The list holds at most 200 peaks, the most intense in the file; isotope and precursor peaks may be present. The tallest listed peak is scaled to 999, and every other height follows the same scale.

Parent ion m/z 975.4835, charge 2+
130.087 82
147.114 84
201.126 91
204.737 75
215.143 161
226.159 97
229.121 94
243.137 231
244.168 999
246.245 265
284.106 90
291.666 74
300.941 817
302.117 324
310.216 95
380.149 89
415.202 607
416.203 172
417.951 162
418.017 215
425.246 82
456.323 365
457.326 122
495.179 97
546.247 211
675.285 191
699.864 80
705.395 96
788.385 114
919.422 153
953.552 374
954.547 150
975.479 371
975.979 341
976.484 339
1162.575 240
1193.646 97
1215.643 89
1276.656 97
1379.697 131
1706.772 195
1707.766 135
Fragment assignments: 130.09 y(1)-17, 147.11 y(1), 215.14 int EL-28, 226.16 y(2)-18, 243.14 int EL, 244.17 y(2), 284.11 b(2)-18, 302.12 b(2), 415.20 b(3), 416.20 b(3) isotope, 546.25 b(4), 675.29 b(5), 705.40 y(6), 788.39 b(6), 975.48 parent^2+, 975.98 parent^2+ isotope, 976.48 parent^2+ 2nd isotope, 1162.58 y(10), 1706.77 b(14), 1707.77 b(14) isotope
Top hit: [+27.9949]-SWLMELAEEQFAKDPK - more likely than not; S[+27.9949]WLMELAEEQFAKDPK - less likely
Measured neutral mass: 1948.952 Da

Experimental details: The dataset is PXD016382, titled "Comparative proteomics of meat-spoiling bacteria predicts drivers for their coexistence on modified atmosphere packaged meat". The proteins underwent trypsin digestion. Acquired on Q Exactive HF-X with HCD.